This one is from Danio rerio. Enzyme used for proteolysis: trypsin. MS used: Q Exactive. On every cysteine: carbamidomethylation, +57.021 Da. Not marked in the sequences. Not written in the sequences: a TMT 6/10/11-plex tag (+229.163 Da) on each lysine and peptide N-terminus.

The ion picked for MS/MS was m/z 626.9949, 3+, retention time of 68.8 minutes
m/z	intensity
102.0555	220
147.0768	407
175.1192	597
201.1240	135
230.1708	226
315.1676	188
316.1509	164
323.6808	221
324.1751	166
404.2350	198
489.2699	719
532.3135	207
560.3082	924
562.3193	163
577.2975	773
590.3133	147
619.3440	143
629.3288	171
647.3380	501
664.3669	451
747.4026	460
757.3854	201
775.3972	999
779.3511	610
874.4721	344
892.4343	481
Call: AMGASQVIISDLSSDR (0.99)
Modifications: only the fixed ones
Formula: C75[13C]4H136N21[15N]O28S
Explained intensity: 80%
Protein match: Sorbitol dehydrogenase (sord, F1Q713)
Organism: Danio rerio
Measured neutral mass: 1877.963 Da
Ion assignments:
- y1, 175.1192
- y5, 577.2975
- y7, 779.3511
- y8, 892.4343
- b3, 489.2699
- b4, 560.3082
- b5, 647.3380
- b6, 775.3972
- b7, 874.4721
- b5-H2O, 629.3288
- b6-H2O, 757.3854
- a4, 532.3135
- a5, 619.3440
- a6, 747.4026
- int IS, 201.1240
- int SQV, 315.1676
- int ISD, 316.1509
- tag ion, 230.1708